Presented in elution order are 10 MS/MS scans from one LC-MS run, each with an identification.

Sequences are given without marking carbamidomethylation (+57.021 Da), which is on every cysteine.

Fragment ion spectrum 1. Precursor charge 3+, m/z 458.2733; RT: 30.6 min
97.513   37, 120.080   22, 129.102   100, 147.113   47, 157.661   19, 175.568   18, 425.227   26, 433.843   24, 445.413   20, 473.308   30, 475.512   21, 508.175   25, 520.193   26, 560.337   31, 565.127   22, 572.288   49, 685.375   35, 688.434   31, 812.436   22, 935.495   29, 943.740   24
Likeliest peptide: RPGNFIKSPTKK [99%]
PTMs: none
Theoretical neutral mass: 1371.7987 Da
Stretches of unproven order: R1-N4, P9-K11
Peak identities: immonium F (120.080), y(1)-H2O (129.102), y(1) (147.113), b(4) (425.227), y(4) (473.308), y(5) (560.337), b(5) (572.288), b(6) (685.375), y(6) (688.434)

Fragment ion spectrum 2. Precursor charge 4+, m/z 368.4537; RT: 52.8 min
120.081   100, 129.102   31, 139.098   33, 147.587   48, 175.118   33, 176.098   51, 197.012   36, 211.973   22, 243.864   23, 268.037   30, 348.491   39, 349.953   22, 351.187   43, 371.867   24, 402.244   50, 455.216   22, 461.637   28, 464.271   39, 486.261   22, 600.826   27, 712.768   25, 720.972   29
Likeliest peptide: RHGIFSNEKNIR [90%]
PTMs: none
Theoretical neutral mass: 1469.7851 Da
Stretches of unproven order: R1-H2, F5-K9, N10-I11
Peak identities: immonium F (120.081), b(2)^2 (147.587), y(1) (175.118), b(3)^2 (176.098), b(3) (351.187), y(3) (402.244), b(4) (464.271)

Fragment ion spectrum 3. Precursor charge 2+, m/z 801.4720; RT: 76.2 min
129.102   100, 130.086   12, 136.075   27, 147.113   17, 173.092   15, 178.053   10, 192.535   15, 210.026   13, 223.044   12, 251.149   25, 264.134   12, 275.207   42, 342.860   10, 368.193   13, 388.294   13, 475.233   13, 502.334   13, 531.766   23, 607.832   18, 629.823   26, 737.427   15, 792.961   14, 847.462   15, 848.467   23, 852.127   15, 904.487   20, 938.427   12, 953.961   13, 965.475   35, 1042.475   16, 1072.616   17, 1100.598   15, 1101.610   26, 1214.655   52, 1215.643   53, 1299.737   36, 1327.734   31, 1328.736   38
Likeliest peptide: TAYLREIGPVNIKK [99%]
PTMs: none
Theoretical neutral mass: 1600.9301 Da
Stretches of unproven order: T1-A2, Y3-I7, P9-V10
Peak identities: y(1)-H2O (129.102), y(1)-NH3 (130.086), immonium Y (136.075), y(1) (147.113), b(2) (173.092), y(2) (275.207), int(GPVN) (368.193), y(3) (388.294), y(4) (502.334), b(11)^2 (607.832), precursor-NH3^2 (792.961), b(7) (847.462), b(8) (904.487), a(10) (1072.616), b(10) (1100.598), b(11) (1214.655), a(12) (1299.737), b(12) (1327.734), b(12)+i (1328.736)

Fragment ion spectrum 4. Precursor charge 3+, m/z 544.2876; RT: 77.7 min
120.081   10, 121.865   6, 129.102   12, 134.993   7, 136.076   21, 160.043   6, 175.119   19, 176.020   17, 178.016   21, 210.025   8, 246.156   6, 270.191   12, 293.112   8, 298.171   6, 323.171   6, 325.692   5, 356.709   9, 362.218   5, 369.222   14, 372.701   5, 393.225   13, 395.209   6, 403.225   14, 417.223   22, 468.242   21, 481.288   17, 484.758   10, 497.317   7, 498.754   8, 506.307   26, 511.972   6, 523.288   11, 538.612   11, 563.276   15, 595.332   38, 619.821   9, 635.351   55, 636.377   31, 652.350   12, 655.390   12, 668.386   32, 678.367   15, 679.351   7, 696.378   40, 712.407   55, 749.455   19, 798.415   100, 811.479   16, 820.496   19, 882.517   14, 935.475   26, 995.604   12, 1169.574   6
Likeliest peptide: RLPNNTHYELFAR [99%]
PTMs: none
Theoretical neutral mass: 1629.8376 Da
Stretches of unproven order: R1-L2, P3-N4
Peak identities: immonium F (120.081), immonium Y (136.076), y(1) (175.119), y(2) (246.156), b(2) (270.191), int(YE) (293.112), b(5)^2 (298.171), y(3) (393.225), b(7)^2 (417.223), y(7)^2 (468.242), b(4) (481.288), b(8)^2 (498.754), y(4) (506.307), precursor-NH3^3 (538.612), b(9)^2 (563.276), b(5) (595.332), b(10)^2 (619.821), y(5) (635.351), a(6) (668.386), b(6)-H2O (678.367), b(6)-NH3 (679.351), b(6) (696.378), y(6) (798.415), y(7) (935.475)

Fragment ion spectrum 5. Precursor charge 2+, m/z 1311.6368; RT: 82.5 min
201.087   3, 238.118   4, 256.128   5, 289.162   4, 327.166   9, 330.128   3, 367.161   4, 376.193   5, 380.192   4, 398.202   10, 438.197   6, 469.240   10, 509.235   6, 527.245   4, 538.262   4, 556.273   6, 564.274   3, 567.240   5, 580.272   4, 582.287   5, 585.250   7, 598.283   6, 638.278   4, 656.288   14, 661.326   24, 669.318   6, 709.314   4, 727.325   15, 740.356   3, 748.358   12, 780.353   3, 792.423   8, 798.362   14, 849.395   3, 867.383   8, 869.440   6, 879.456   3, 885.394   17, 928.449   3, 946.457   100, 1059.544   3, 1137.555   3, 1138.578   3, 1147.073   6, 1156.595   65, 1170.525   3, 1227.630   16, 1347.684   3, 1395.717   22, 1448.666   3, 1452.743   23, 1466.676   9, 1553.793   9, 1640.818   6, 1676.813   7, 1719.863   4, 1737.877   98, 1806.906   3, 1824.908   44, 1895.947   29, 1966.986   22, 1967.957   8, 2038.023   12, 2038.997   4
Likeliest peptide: AEEPSAAAASPSTGPAAPIPTSPSTSGGR [99%]
PTMs: none
Theoretical neutral mass: 2621.2569 Da
Stretches of unproven order: A1-E2, P4-A6, P15-A16, P20-T21, S24-T25, G27-R29
Peak identities: b(2) (201.087), int(PSA-H2O) (238.118), int(PSA) (256.128), y(3) (289.162), int(PSAA) (327.166), b(3) (330.128), y(4) (376.193), int(PSAAA) (398.202), int(PSAAAA) (469.240), y(6) (564.274), b(6)-H2O (567.240), b(6) (585.250), b(7)-H2O (638.278), b(7) (656.288), y(7) (661.326), b(8)-H2O (709.314), b(8) (727.325), y(8) (748.358), b(9)-H2O (780.353), b(9) (798.362), b(10)-H2O (867.383), y(19)^2 (869.440), b(10) (885.394), y(10)-H2O (928.449), y(10) (946.457), y(11) (1059.544), y(12)-H2O (1138.578), y(26)^2 (1147.073), y(12) (1156.595), b(13) (1170.525), y(13) (1227.630), y(15) (1395.717), b(17)-H2O (1448.666), y(16) (1452.743), b(17) (1466.676), y(17) (1553.793), y(18) (1640.818), b(19) (1676.813), y(19)-H2O (1719.863), y(19) (1737.877), y(20)-H2O (1806.906), y(20) (1824.908), y(21) (1895.947), y(22) (1966.986), y(23) (2038.023)

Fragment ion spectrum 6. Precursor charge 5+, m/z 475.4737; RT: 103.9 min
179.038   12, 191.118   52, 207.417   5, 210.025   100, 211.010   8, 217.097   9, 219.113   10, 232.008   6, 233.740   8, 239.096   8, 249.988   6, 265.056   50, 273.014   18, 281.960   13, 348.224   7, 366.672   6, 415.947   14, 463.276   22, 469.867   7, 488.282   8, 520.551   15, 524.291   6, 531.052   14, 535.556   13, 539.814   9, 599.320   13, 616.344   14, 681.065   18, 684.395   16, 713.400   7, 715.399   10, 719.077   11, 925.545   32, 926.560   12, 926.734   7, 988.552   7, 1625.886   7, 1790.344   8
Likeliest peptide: AFNSNIRELFKKPLVQNNIK [90%]
PTMs: none
Theoretical neutral mass: 2372.3328 Da
Stretches of unproven order: A1-F2, S4-K12, P13-L14, N17-K20
Peak identities: a(2) (191.118), b(2) (219.113), y(8)^2 (463.276), y(4) (488.282), y(5)-NH3 (599.320), y(5) (616.344), y(17)^3 (681.065), y(6) (715.399), y(18)^3 (719.077), y(8) (925.545)

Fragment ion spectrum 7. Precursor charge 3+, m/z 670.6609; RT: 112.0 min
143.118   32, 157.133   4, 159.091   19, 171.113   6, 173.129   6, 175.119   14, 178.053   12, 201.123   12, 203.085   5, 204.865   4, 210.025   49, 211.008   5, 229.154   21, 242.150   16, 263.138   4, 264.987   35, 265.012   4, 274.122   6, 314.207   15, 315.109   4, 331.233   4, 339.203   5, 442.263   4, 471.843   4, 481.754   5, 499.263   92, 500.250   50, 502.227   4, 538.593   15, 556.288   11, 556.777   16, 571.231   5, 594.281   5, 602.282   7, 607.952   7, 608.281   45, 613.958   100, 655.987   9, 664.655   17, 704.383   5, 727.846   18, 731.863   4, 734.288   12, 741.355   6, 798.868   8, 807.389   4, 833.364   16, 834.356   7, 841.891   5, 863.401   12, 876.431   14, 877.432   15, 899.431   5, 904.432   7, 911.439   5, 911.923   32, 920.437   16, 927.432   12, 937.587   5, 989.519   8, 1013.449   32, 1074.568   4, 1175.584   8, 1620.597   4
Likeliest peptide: GLPEDTREDAVRDFFSR [90%]
PTMs: none
Theoretical neutral mass: 2008.9603 Da
Stretches of unproven order: G1-L2, P3-E4, D5-E8, A10-D13, F14-S16
Peak identities: a(2) (143.118), b(2) (171.113), y(1) (175.119), y(8)^2 (499.263), int(EDTR) (502.227), y(4) (556.288), y(9)^2 (556.777), y(15)^3 (613.958), precursor-H2O^3 (664.655), b(13)^2 (727.846), y(12)-NH3^2 (741.355), y(13)-NH3^2 (798.868), y(13)^2 (807.389), y(14)-NH3^2 (863.401), y(15)-NH3^2 (911.923), y(15)^2 (920.437), b(9) (1013.449)
Looks chimeric with: HGFDGGYVWLGDSKWQR [z=3] - y(5) (704.383), b(7) (734.288), y(7) (876.431), y(8) (989.519)

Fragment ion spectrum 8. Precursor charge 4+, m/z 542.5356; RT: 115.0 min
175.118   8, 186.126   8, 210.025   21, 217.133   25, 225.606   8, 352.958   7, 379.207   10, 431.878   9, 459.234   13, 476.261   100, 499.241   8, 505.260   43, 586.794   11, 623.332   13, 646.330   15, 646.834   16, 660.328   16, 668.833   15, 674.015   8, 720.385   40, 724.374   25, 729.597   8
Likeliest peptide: NARGERPLDYFKPFPGFR [90%]
PTMs: none
Theoretical neutral mass: 2166.1123 Da
Stretches of unproven order: N1-D9, G16-F17
Peak identities: y(1) (175.118), y(3) (379.207), y(4)-NH3 (459.234), y(4) (476.261), b(9)^2 (505.260), b(10)^2 (586.794), y(5) (623.332), b(11)^2 (660.328), y(6) (720.385), b(12)^2 (724.374)

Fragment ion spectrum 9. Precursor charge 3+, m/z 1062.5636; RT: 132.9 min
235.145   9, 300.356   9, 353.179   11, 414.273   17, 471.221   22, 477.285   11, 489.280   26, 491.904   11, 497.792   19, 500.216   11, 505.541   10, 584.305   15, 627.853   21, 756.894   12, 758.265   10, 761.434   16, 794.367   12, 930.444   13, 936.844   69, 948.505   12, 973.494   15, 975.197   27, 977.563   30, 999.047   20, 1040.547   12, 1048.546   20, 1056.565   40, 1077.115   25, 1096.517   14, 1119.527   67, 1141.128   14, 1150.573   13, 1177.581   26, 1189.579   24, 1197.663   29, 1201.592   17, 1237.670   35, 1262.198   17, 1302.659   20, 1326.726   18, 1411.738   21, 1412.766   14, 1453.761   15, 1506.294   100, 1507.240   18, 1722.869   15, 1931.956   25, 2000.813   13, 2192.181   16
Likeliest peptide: VYDREELQGVLFGASGPLPYPPLQRIDR [90%]
PTMs: none
Theoretical neutral mass: 3184.6669 Da
Stretches of unproven order: V1-D3, G9-V10, F12-S15, G16-L18, P19-Y20, P21-D27
Peak identities: a(2) (235.145), y(8)-NH3^2 (489.280), y(8)^2 (497.792), y(10)^2 (627.853), y(13)^2 (761.434), y(25)^3 (936.844), y(8)-NH3 (977.563), y(18)^2 (999.047), precursor-H2O^3 (1056.565), y(20)^2 (1077.115), y(21)^2 (1141.128), b(10) (1189.579), y(22)^2 (1197.663), y(10)-NH3 (1237.670), y(23)^2 (1262.198), b(11) (1302.659), y(24)^2 (1326.726), y(26)-NH3^2 (1453.761), b(27)^2 (1506.294), b(18) (1931.956)

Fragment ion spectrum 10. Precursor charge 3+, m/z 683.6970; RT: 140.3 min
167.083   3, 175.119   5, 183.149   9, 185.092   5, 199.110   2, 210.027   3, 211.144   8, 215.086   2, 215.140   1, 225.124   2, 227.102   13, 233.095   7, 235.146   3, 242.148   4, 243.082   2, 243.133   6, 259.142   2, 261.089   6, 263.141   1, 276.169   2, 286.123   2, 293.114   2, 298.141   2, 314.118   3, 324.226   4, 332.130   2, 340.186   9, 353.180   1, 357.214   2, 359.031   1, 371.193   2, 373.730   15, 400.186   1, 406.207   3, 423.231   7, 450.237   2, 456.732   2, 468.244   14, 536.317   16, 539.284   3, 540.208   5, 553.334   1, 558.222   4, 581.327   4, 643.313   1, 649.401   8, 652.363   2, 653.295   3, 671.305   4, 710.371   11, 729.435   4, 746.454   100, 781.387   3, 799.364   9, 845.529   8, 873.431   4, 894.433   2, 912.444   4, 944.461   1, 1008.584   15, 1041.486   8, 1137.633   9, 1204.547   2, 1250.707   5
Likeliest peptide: EMAPELQLEYVPLLFTR [99%]
PTMs: none
Theoretical neutral mass: 2048.0652 Da
Stretches of unproven order: E1-M2, P4-E5
Peak identities: y(1) (175.119), int(PL-CO) (183.149), int(PL) (211.144), int(EL-CO) (215.140), int(EL-H2O) (225.124), int(PE) (227.102), a(2) (233.095), int(YV-CO) (235.146), int(LQ) (242.148), b(2)-H2O (243.082), int(EL) (243.133), y(2)-NH3 (259.142), b(2) (261.089), int(YV) (263.141), y(2) (276.169), int(EY) (293.114), int(APE) (298.141), b(3)-H2O (314.118), int(PLL) (324.226), b(3) (332.130), int(PEL) (340.186), int(ELQ-H2O) (353.180), int(ELQ) (371.193), y(6)^2 (373.730), y(3)-NH3 (406.207), y(3) (423.231), int(PELQ) (468.244), y(4) (536.317), b(5)-H2O (540.208), b(5) (558.222), int(PELQL) (581.327), a(6) (643.313), y(5) (649.401), b(6)-H2O (653.295), b(6) (671.305), int(PELQLE) (710.371), y(6)-NH3 (729.435), y(6) (746.454), b(7) (799.364), y(7) (845.529), b(8)-H2O (894.433), b(8) (912.444), y(8) (1008.584), b(9) (1041.486), y(9) (1137.633), b(10) (1204.547), y(10) (1250.707)

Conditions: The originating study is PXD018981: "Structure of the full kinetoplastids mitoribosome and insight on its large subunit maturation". Organisms in this study: Leishmania tarentolae and Trypanosoma cruzi cruzi. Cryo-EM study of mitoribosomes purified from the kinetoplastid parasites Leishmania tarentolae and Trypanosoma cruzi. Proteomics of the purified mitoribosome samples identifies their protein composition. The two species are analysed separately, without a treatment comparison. The digest was prepared with trypsin. The spectra were recorded on Q Exactive.